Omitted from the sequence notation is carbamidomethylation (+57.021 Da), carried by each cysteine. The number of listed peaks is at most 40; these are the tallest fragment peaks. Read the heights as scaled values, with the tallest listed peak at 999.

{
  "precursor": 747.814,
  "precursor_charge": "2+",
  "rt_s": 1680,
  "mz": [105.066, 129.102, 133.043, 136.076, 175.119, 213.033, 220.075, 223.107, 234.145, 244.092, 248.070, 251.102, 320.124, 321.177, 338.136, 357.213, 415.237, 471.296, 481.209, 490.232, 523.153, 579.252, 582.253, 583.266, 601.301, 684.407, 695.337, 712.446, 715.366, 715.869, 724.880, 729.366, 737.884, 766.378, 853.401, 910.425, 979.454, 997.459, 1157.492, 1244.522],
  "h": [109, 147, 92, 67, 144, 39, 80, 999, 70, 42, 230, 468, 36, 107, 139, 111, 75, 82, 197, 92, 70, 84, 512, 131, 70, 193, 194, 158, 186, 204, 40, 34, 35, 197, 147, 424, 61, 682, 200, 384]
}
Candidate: SYSCSGSAITCSSK, probability 99%
Monoisotopic mass: 1493.6126 Da
Matched intensity: 77%
Cleavages seen: 11 of 13
Protein's organism: Homo sapiens
Observed mass: 1493.613 Da
Cleavage: one end was not made by the enzyme
Residues whose order the peaks leave open: S1-Y2, S13-K14
Annotated peaks: y2 (234.15), y3 (321.18), y4 (481.21), y5 (582.25), y6 (695.34), y7 (766.38), y8 (853.40), y9 (910.43), y10 (997.46), y11 (1157.49), y11++ (579.25), y12 (1244.52), b2 (251.10), b3 (338.14), y1-H2O (129.10), y10-H2O (979.45), y10-H2O++ (490.23), b3-H2O (320.12), a2 (223.11), internal SC-CO (220.08), internal SC (248.07), immonium C(cam) (133.04), immonium Y (136.08)

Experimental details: Proteolysis: trypsin.